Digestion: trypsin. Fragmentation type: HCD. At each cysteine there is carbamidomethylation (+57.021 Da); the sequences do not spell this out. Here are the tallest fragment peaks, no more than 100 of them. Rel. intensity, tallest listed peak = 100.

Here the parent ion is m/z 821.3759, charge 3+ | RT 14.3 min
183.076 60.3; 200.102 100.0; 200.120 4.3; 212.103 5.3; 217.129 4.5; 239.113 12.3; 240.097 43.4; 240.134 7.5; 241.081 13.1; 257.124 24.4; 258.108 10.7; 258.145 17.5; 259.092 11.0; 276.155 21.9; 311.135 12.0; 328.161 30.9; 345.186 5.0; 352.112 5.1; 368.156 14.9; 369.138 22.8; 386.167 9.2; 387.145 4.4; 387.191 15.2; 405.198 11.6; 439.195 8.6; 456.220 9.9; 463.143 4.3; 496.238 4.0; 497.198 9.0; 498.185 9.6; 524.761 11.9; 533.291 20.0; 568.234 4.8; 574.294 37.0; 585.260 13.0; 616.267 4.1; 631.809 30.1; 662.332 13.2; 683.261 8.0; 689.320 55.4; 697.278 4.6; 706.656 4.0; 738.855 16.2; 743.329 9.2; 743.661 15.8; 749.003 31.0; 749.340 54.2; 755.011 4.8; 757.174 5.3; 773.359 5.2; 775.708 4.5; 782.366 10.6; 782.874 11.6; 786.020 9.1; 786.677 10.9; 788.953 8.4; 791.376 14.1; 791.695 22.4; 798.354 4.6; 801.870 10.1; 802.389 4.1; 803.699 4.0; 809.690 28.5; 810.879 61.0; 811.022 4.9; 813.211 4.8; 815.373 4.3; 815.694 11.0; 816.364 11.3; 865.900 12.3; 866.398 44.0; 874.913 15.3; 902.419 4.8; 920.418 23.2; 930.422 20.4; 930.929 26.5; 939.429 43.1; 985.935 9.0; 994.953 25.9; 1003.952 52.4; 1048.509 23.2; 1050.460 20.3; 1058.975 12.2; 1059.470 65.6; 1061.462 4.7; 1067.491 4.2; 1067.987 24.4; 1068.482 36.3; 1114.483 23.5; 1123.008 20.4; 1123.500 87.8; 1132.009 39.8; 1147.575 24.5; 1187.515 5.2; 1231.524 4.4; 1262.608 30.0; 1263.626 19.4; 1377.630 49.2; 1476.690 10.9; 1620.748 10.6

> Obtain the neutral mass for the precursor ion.
Mass (neutral) 2461.106 Da, computed as (m/z − 1.00728) × 3.

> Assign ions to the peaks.
m/z 183.076: b(2)-NH3+
m/z 200.102: b(2)+
m/z 240.097: internal QE-H2O
m/z 241.081: internal EE-H2O
m/z 257.124: internal QQ
m/z 258.108: internal QE
m/z 258.145: y(2)-H2O+
m/z 259.092: internal EE
m/z 276.155: y(2)+
m/z 311.135: b(3)-NH3+
m/z 328.161: b(3)+
m/z 368.156: internal QQE-H2O
m/z 386.167: internal QQE
m/z 387.191: y(3)-H2O+
m/z 405.198: y(3)+
m/z 439.195: b(4)-NH3+
m/z 456.220: b(4)+
m/z 524.761: y(8)++
m/z 533.291: y(4)+
m/z 568.234: b(5)-NH3+
m/z 574.294: y(9)++
m/z 585.260: b(5)+
m/z 631.809: y(10)++
m/z 662.332: y(5)+
m/z 689.320: y(11)++
m/z 697.278: b(6)-NH3+
m/z 738.855: y(12)++
m/z 755.011: y(19)+++
m/z 773.359: y(6)-H2O+
m/z 782.366: y(13)++
m/z 782.874: y(13)++ isotope
m/z 791.376: y(6)+
m/z 801.870: y(14)-H2O++
m/z 810.879: y(14)++
m/z 815.373: prec-H2O+++
m/z 815.694: prec-NH3+++
m/z 865.900: y(15)-H2O++
m/z 866.398: y(15)-NH3++
m/z 874.913: y(15)++
m/z 902.419: y(7)-H2O+
m/z 920.418: y(7)+
m/z 930.422: y(16)-H2O++
m/z 930.929: y(16)-NH3++
m/z 939.429: y(16)++
m/z 994.953: y(17)-H2O++
m/z 1003.952: y(17)++
m/z 1048.509: y(8)+
m/z 1058.975: y(18)-H2O++
m/z 1059.470: y(18)-NH3++
m/z 1067.987: y(18)++
m/z 1068.482: y(18)++ isotope
m/z 1123.008: y(19)-H2O++
m/z 1123.500: y(19)-NH3++
m/z 1132.009: y(19)++
m/z 1147.575: y(9)+
m/z 1187.515: y(20)-NH3++
m/z 1262.608: y(10)+
m/z 1377.630: y(11)+
m/z 1476.690: y(12)+
m/z 1620.748: y(14)+

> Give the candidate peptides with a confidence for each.
AQQQEEQGSVN(deam)DVKEEEKEEK
Est. probability: 99%
Also possible: none